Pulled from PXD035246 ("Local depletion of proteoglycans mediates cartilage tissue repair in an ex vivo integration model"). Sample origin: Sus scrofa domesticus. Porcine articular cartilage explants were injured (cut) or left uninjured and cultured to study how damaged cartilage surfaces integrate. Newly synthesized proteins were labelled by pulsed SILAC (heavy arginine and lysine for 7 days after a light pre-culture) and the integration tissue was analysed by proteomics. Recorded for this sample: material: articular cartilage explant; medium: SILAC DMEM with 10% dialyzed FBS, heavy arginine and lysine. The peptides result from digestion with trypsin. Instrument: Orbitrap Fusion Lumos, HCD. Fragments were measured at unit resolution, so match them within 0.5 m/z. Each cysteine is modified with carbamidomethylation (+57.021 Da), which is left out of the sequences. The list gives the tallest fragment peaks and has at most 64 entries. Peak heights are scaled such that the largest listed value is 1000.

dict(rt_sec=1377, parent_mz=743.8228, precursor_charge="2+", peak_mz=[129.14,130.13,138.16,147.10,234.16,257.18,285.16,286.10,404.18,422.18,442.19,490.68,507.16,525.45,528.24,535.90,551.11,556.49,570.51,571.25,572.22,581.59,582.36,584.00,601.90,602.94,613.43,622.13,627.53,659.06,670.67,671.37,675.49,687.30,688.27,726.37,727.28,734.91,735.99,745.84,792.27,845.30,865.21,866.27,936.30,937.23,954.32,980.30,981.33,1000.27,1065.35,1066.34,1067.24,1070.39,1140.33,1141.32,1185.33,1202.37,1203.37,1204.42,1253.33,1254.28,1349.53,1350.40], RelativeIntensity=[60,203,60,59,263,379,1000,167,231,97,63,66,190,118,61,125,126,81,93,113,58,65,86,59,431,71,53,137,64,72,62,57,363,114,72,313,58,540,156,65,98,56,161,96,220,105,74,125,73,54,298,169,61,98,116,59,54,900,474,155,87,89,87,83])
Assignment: HFHEANEDCISK (almost certain, 99%)
Formula: C62H91N19O22S
Precursor error: +0.2 ppm
Explained intensity: 68%
Precursor neutral mass: 1485.631 Da
Residues whose order the peaks leave open: A5-D8
Interpreted peaks:
147.10  y1
234.16  y2
507.16  y4
936.30  y8
1065.35  y9
1202.37  y10
601.90  y10²⁺
1349.53  y11
675.49  y11²⁺
285.16  b2
422.18  b3
551.11  b4
980.30  b8
490.68  b8²⁺
1140.33  b9
1253.33  b10
670.67  b11²⁺
129.14  y1-H2O
1185.33  y10-NH3
404.18  b3-H2O
257.18  a2
622.13  y5 or b5
865.21  y7 or b7
734.91  parent-H2O²⁺
937.23  y8 M+1
981.33  b8 M+1
1066.34  y9 M+1
1141.32  b9 M+1
1203.37  y10 M+1
1350.40  y11 M+1